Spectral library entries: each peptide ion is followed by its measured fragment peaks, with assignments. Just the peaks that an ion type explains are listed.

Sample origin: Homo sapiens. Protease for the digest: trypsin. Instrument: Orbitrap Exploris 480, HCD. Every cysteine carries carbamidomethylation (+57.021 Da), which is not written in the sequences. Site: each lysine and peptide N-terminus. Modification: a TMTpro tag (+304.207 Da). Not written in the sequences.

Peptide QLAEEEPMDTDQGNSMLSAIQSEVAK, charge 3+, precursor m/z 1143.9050
198.087, 3 "int. QS-H2O" | 199.071, 3 "int. DT-H2O" | 201.106, 2 "int. PM-CO" | 202.082, 4 "int. NS"
216.098, 4 "int. QS" | 217.082, 5 "int. DT" | 219.080, 2 "int. SM" | 229.100, 3 "int. PM"
241.093, 3 "int. GNS-H2O" | 242.150, 5 "int. IQ" | 244.093, 4 "int. DQ" | 254.150, 4 "int. LSA-H2O"
259.092, 2 "int. EE" | 259.104, 5 "int. GNS" | 272.160, 3 "int. LSA" | 305.214, 10 "tag ion"
327.130, 3 "int. TDQ-H2O" | 332.164, 2 "int. SML" | 344.127, 11 "int. PMD" | 345.142, 4 "int. TDQ"
387.162, 2 "int. QGNS" | 400.219, 2 "int. SAIQ" | 405.278, 5 "a1+" | 433.273, 28 "b1+"
445.175, 4 "int. PMDT" | 451.320, 47 "y1+" | 474.278, 2 "y6-H2O++" | 518.362, 3 "a2+"
522.357, 61 "y2+" | 546.357, 22 "b2+" | 560.202, 10 "int. PMDTD" | 589.399, 2 "a3+"
617.394, 28 "b3+" | 621.425, 30 "y3+" | 688.261, 7 "int. PMDTDQ" | 718.441, 3 "a4+"
732.458, 2 "y4-H2O+" | 746.437, 27 "b4+" | 750.468, 15 "y4+" | 819.489, 2 "y5-H2O+"
837.500, 30 "y5+" | 847.484, 5 "a5+" | 875.478, 37 "b5+" | 947.548, 6 "y6-H2O+"
948.534, 10 "y6-NH3+" | 965.558, 22 "y6+" | 976.527, 10 "a6+" | 986.511, 5 "b6-H2O+"
1004.522, 100 "b6+" | 1078.643, 12 "y7+" | 1101.575, 5 "b7+" | 1149.679, 8 "y8+"
1204.619, 3 "a8+" | 1214.604, 2 "b8-H2O+" | 1219.696, 2 "y9-NH3+" | 1232.616, 15 "b8+"
1236.712, 11 "y9+" | 1329.628, 2 "b9-H2O+" | 1347.642, 16 "b9+" | 1349.796, 4 "y10+"
1430.685, 2 "b10-H2O+" | 1448.689, 4 "b10+" | 1563.715, 8 "b11+" | 1691.777, 3 "b12+"
Probability correct: 99%

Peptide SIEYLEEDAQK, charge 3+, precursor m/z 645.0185
136.076, 68 "imm Y" | 159.076, 7 "int. DA-CO" | 187.071, 3 "int. DA" | 200.103, 3 "int. AQ"
215.139, 5 "int. IE-CO" | 226.163, 3 "y1++" | 227.066, 3 "int. ED-H2O" | 241.082, 11 "int. EE-H2O"
243.134, 12 "int. IE" | 245.077, 5 "int. ED" | 249.160, 7 "int. YL-CO" | 259.092, 6 "int. EE"
277.155, 3 "int. YL" | 281.679, 5 "y2-NH3++" | 305.214, 32 "tag ion" | 356.108, 10 "int. EED-H2O"
374.120, 3 "int. EED" | 392.246, 21 "b1+" | 451.320, 83 "y1+" | 477.335, 6 "a2+"
487.319, 4 "b2-H2O+" | 505.330, 24 "b2+" | 561.371, 3 "y2-H2O+" | 562.352, 17 "y2-NH3+"
579.378, 20 "y2+" | 606.378, 7 "a3+" | 634.373, 100 "b3+" | 650.416, 14 "y3+"
747.427, 2 "y4-H2O+" | 765.443, 7 "y4+" | 769.442, 20 "a4+" | 779.422, 3 "b4-H2O+"
797.436, 79 "b4+" | 882.525, 4 "a5+" | 894.485, 5 "y5+" | 910.521, 17 "b5+"
1023.528, 3 "y6+" | 1039.562, 5 "b6+"
Probability correct: 99%

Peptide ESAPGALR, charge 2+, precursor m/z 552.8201
112.087, 12 "imm R-NH3" | 157.108, 6 "y1-H2O+" | 158.092, 17 "y1-NH3+" | 175.119, 100 "y1+"
226.118, 36 "int. APG" | 271.176, 12 "y2-NH3+" | 288.203, 6 "y2+" | 297.155, 4 "int. APGA"
305.214, 31 "tag ion" | 339.202, 19 "int. PGAL" | 342.214, 5 "y3-NH3+" | 359.240, 4 "y3+"
406.262, 11 "a1+" | 434.256, 46 "b1+" | 496.287, 53 "y5-NH3+" | 513.314, 30 "y5+"
521.289, 16 "b2+" | 564.331, 9 "a3+" | 567.324, 7 "y6-NH3+" | 574.314, 5 "b3-H2O+"
584.351, 12 "y6+" | 592.326, 40 "b3+" | 671.383, 50 "y7+" | 746.400, 22 "b5+"
789.442, 10 "a6+" | 817.437, 20 "b6+"
Probability correct: 99%

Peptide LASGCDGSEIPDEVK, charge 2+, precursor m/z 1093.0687
213.087, 4 "int. PD" | 305.214, 33 "tag ion" | 333.086, 2 "int. GCD" | 342.129, 13 "int. PDE"
390.304, 31 "a1+" | 418.298, 62 "b1+" | 420.118, 2 "int. SGCD" | 441.198, 5 "int. PDEV"
451.320, 65 "y1+" | 461.340, 4 "a2+" | 489.335, 39 "b2+" | 548.374, 3 "a3+"
550.388, 22 "y2+" | 558.356, 2 "b3-H2O+" | 576.367, 20 "b3+" | 633.389, 8 "b4+"
661.420, 8 "y3-H2O+" | 679.431, 32 "y3+" | 765.426, 6 "a5+" | 793.418, 7 "b5+"
873.502, 4 "y5-H2O+" | 891.510, 100 "y5+" | 908.446, 30 "b6+" | 965.468, 7 "b7+"
1004.595, 11 "y6+" | 1024.504, 6 "a8+" | 1034.491, 5 "b8-H2O+" | 1052.500, 13 "b8+"
1133.640, 2 "y7+" | 1153.548, 12 "a9+" | 1163.532, 9 "b9-H2O+" | 1181.542, 55 "b9+"
1220.670, 2 "y8+" | 1266.633, 8 "a10+" | 1276.616, 2 "b10-H2O+" | 1277.699, 7 "y9+"
1294.627, 25 "b10+" | 1506.708, 4 "b12+" | 1609.773, 1 "y12+" | 1635.745, 2 "b13+"
1636.745, 3 "b13+ isotope" | 1696.806, 1 "y13+"
Probability correct: 99%

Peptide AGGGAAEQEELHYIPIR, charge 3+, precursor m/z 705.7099
110.071, 94 "imm H" | 112.087, 3 "imm R-NH3" | 115.087, 3 "int. AA-CO" | 143.082, 3 "int. AA"
158.092, 5 "y1-NH3+" | 173.092, 3 "int. AE-CO" | 175.119, 49 "y1+" | 183.149, 12 "int. IP-CO"
201.087, 14 "int. AE" | 211.144, 10 "int. IP" | 223.155, 5 "int. LH-CO" | 230.113, 2 "int. EQ-CO"
240.098, 15 "int. EQ-H2O" | 241.082, 10 "int. EE-H2O" | 243.109, 3 "int. GGGA" | 251.150, 9 "int. LH"
258.108, 16 "int. EQ" | 259.092, 6 "int. EE" | 271.176, 4 "y2-NH3+" | 273.135, 9 "int. HY-CO"
288.203, 3 "y2+" | 301.129, 16 "int. HY" | 305.214, 6 "tag ion" | 329.145, 3 "int. AEQ"
348.256, 4 "a1+" | 367.245, 4 "y3-H2O+" | 368.229, 31 "y3-NH3+" | 369.140, 7 "int. EQE-H2O"
376.251, 16 "b1+" | 380.193, 6 "int. ELH" | 385.256, 77 "y3+" | 387.151, 8 "int. EQE"
399.734, 20 "y6++" | 414.213, 20 "int. LHY" | 433.273, 6 "b2+" | 481.313, 5 "y4-NH3+"
490.294, 8 "b3+" | 498.340, 41 "y4+" | 509.236, 3 "int. EELH" | 519.321, 2 "a4+"
543.256, 5 "int. ELHY" | 547.316, 46 "b4+" | 590.358, 16 "a5+" | 618.353, 100 "b5+"
661.403, 89 "y5+" | 689.390, 77 "b6+" | 713.866, 4 "y11++" | 727.862, 7 "b12++"
781.435, 4 "y6-NH3+" | 790.437, 7 "a7+" | 798.462, 63 "y6+" | 809.394, 3 "b13++"
818.432, 51 "b7+" | 911.546, 31 "y7+" | 946.491, 13 "b8+" | 1022.580, 4 "y8-H2O+"
1040.589, 23 "y8+" | 1075.534, 8 "b9+" | 1151.624, 4 "y9-H2O+" | 1169.632, 25 "y9+"
1176.583, 3 "a10+" | 1204.576, 19 "b10+" | 1279.679, 3 "y10-H2O+" | 1280.669, 8 "y10-NH3+"
1289.667, 2 "a11+" | 1297.691, 13 "y10+" | 1300.622, 2 "b11-NH3+" | 1317.661, 13 "b11+"
1408.721, 3 "y11-H2O+" | 1426.733, 8 "y11+" | 1497.771, 7 "y12+" | 1739.869, 5 "y16+"
Probability correct: 99%